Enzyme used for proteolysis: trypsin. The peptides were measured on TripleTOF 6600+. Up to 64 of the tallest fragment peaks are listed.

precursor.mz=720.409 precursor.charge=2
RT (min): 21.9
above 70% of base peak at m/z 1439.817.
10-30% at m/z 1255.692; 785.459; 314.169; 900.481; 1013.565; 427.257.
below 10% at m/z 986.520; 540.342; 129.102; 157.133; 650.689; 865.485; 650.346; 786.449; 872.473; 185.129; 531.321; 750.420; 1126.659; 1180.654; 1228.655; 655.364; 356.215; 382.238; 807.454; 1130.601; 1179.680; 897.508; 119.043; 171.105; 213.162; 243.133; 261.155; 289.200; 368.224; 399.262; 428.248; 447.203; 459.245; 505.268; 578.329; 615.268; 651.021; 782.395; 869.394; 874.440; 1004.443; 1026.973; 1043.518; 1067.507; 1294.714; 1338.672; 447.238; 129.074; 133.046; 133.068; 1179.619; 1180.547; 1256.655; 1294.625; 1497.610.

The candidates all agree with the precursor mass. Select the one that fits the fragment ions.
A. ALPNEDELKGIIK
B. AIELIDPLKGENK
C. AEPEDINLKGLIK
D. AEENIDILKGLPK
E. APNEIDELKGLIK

(B)

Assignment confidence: very high
Matched peaks:
mz,ion
261.16,y2+
785.46,y7+
900.48,y8+
1013.57,y9+
1126.66,y10+
1255.69,y11+
185.13,b2+
314.17,b3+
427.26,b4+
540.34,b5+
655.36,b6+
1179.68,b11+
129.10,y1-H2O+
157.13,a2+
399.26,a4+
1439.82,precursor+
428.25,int(LKGE)